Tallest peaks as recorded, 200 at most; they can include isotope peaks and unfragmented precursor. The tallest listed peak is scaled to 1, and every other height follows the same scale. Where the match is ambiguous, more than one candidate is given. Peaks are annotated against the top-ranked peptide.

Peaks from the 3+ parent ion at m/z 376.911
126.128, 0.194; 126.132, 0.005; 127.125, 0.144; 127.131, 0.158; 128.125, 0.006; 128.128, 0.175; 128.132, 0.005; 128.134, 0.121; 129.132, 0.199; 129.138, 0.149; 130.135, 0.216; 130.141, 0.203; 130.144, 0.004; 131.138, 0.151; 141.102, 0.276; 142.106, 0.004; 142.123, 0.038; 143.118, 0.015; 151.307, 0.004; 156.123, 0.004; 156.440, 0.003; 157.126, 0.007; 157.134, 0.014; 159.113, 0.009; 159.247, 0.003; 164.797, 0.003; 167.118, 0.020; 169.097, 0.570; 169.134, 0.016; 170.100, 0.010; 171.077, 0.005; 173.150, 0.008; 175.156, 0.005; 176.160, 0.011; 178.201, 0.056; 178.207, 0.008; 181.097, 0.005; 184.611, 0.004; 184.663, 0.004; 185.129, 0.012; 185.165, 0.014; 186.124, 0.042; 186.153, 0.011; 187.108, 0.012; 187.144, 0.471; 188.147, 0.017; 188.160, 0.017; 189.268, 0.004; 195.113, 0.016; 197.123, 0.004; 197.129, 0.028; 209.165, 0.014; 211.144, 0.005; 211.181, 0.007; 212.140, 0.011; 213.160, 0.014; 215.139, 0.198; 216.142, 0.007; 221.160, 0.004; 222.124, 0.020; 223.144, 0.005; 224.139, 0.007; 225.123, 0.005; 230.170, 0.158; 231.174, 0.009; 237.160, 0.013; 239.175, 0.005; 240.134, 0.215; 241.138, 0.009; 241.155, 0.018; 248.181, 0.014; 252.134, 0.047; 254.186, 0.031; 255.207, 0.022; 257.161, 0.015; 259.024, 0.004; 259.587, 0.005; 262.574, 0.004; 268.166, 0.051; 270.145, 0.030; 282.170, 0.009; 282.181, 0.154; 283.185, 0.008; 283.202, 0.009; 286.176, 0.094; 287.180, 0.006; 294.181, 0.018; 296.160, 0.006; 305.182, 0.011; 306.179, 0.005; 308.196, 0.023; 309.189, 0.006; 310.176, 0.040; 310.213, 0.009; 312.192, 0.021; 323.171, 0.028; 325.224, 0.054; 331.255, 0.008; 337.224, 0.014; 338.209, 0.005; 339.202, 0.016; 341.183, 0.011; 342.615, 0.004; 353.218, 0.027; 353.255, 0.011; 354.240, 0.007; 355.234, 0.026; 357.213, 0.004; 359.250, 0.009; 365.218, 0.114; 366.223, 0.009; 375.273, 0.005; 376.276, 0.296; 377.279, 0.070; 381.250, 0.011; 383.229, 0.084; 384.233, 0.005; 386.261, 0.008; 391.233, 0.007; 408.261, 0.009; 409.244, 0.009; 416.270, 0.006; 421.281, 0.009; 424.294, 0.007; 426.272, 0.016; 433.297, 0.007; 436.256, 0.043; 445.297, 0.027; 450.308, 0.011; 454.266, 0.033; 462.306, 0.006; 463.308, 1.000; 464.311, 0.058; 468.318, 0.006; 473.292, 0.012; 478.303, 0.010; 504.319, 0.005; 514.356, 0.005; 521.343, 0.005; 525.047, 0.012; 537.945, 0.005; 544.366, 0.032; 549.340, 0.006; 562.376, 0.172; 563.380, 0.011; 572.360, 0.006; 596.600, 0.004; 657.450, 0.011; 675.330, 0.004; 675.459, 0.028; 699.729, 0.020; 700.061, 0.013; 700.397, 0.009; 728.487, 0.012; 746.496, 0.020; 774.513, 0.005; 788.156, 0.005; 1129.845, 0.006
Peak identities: y2 at 463.308 | AP internal at 169.097 | a2 at 187.144 | AP-CO internal at 141.102 | tag reporter at 130.135 | APA internal at 240.134 | tag reporter at 130.141 | tag reporter at 129.132 | b2 at 215.139 | tag reporter at 126.128 | tag reporter at 128.128 | y3 at 562.376 | tag reporter at 127.131 | intact tag at 230.170 | IAP internal at 282.181 | tag reporter at 131.138 | tag reporter at 129.138 | tag reporter at 127.125 | tag reporter at 128.134 | b4-H2O at 365.218 | b3 at 286.176 | b4 at 383.229 | y2 M+1 at 464.311 | b3-H2O at 268.166 | b5-H2O at 436.256 | b5 at 454.266 | y3-H2O at 544.366 | y4 at 675.459 | b2-H2O at 197.129 | IAPA internal at 353.218 | y2-H2O at 445.297 | a4 at 355.234 | y5 at 746.496 | a2 M+1 at 188.147 | a5 at 426.272 | IA-CO internal at 157.134 | LV-CO internal at 185.165 | LV internal at 213.160 | IA internal at 185.129 | VS internal at 187.108 | y5-H2O at 728.487 | y4-H2O at 657.450 | y3 M+1 at 563.380 | PALV internal at 381.250 | AP internal M+1 at 170.100 | intact tag M+1 at 231.174 | VS-CO internal at 159.113 | b4-H2O M+1 at 366.223 | APA internal M+1 at 241.138 | y1-NH3 at 359.250 | IAP internal M+1 at 283.185 | b2 M+1 at 216.142 | b6-H2O at 549.340 | tag reporter at 128.125 | b3 M+1 at 287.180 | tag reporter at 128.132 | tag reporter at 126.132 | b4 M+1 at 384.233 | tag reporter at 130.144 | AP-CO internal M+1 at 142.106
What it could be: {"TIAPALVSK(tmt)": "99%"}
Formula: C49[13C]4H94N11[15N]O14 | Explained intensity: 80% | Bonds covered: 6 of 8 | Neutral mass: 1127.711 Da

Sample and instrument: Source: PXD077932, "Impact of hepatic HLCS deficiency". The sample material stems from Mus musculus. The sample: run type: fraction series; material: liver; genotype: Hlcs floxed; time: 24 h fasted; tmt mix: eGFP-injected control and iCre-injected Hlcs liver knockout; fraction: 2. Proteins were cut into peptides with trypsin. Instrument and fragmentation method: Orbitrap Fusion Lumos, HCD.